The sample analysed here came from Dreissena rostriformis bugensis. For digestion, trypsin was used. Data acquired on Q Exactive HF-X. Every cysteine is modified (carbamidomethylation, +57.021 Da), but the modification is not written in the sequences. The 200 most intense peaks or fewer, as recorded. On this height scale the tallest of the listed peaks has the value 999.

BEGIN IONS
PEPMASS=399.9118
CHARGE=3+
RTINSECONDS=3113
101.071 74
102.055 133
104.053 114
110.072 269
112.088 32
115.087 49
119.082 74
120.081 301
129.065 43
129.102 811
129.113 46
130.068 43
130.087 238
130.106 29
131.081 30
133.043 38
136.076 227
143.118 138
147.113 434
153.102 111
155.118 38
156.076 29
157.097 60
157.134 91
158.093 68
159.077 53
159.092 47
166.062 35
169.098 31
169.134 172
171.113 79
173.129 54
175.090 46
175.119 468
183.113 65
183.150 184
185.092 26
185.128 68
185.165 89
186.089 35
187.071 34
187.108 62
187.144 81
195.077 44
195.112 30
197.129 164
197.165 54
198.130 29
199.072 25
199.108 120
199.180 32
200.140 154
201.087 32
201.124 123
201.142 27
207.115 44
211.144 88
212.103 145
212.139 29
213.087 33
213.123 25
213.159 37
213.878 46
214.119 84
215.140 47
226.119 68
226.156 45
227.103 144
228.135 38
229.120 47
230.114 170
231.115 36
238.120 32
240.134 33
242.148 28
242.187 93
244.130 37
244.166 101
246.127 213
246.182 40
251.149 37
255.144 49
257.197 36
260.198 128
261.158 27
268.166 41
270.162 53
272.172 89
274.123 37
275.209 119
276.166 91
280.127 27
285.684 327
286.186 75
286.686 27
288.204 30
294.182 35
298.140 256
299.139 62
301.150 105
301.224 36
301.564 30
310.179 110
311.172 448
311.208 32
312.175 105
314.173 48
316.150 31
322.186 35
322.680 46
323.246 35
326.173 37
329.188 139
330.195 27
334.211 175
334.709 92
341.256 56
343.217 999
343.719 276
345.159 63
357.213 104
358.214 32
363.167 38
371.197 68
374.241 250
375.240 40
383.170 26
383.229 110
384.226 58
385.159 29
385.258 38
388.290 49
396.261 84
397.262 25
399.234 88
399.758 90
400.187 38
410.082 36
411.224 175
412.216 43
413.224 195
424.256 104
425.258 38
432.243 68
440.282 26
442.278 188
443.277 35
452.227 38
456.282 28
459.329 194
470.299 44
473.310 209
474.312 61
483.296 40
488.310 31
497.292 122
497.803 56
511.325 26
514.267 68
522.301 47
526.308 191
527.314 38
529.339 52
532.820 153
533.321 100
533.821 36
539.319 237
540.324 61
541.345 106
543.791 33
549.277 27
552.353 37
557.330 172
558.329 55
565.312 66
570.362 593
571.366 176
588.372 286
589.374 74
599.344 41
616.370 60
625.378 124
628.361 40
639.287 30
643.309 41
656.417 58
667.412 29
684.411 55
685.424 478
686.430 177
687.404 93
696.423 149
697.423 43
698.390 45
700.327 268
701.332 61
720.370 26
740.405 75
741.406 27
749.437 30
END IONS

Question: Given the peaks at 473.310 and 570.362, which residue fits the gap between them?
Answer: Observed 97.052, residue mass 97.053, matched to proline (P).

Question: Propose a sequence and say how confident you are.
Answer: KIVESAPVNLK
Confidence in the match: 99%

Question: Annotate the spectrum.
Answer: 102.06 = imm E, 129.10 = y1-H2O, 130.09 = y1-NH3, 147.11 = y1, 242.19 = b2, 260.20 = y2, 268.17 = internal APV, 270.16 = b5-H2O++, 285.68 = y5++, 286.19 = y5++ M+1, 286.69 = y5++ M+2, 298.14 = internal VES-H2O, 311.17 = internal PVN, 312.18 = internal PVN M+1, 316.15 = internal VES, 323.25 = b3-H2O, 341.26 = b3, 357.21 = y3-NH3, 358.21 = y3-NH3 M+1, 374.24 = y3, 375.24 = y3 M+1, 424.26 = internal PVNL, 425.26 = internal PVNL M+1, 456.28 = y4-NH3, 470.30 = b4, 473.31 = y4, 474.31 = y4 M+1, 526.31 = b10++, 529.34 = a5, 539.32 = b5-H2O, 540.32 = b5-H2O M+1, 557.33 = b5, 558.33 = b5 M+1, 570.36 = y5, 571.37 = y5 M+1

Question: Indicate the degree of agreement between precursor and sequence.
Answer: The m/z should be 399.9116 in theory, so the error is +0.6 ppm.